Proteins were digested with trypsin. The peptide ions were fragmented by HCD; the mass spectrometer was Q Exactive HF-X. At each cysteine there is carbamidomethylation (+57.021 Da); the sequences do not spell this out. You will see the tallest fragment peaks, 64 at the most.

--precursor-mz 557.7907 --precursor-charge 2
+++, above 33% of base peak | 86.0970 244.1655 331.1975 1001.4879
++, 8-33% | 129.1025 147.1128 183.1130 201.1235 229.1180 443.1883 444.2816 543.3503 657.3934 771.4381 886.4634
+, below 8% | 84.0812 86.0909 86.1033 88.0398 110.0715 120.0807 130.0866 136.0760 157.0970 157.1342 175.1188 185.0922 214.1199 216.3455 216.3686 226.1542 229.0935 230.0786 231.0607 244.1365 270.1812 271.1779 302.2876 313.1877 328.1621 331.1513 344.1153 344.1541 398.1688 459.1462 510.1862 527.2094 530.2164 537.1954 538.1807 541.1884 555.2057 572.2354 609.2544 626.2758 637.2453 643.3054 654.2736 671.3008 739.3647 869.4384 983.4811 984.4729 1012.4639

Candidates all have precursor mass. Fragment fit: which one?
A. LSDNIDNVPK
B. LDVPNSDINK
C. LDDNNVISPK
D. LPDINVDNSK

Best fit: C
b and y ions matched: 4 for A, 4 for B, 12 for C and 2 for D.

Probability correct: 0.99
Interpreted peaks: 147.1128 = y1 | 244.1655 = y2 | 331.1975 = y3 | 444.2816 = y4 | 543.3503 = y5 | 657.3934 = y6 | 771.4381 = y7 | 886.4634 = y8 | 1001.4879 = y9 | 229.1180 = b2 | 572.2354 = b5 | 671.3008 = b6 | 129.1025 = y1-H2O | 130.0866 = y1-NH3 | 226.1542 = y2-H2O | 313.1877 = y3-H2O | 869.4384 = y8-NH3 | 983.4811 = y9-H2O | 984.4729 = y9-NH3 | 555.2057 = b5-NH3 | 654.2736 = b6-NH3 | 201.1235 = a2 | 643.3054 = a6 | 157.0970 = int(SP-CO) | 185.0922 = int(SP) | 214.1199 = int(NV) | 229.0935 = int(NN) | 230.0786 = int(DN) | 231.0607 = int(DD) | 328.1621 = int(NNV) | 443.1883 = int(DNNV) | 459.1462 = int(DDNN) | 84.0812 = imm K-NH3 | 86.0970 = imm L/I | 88.0398 = imm D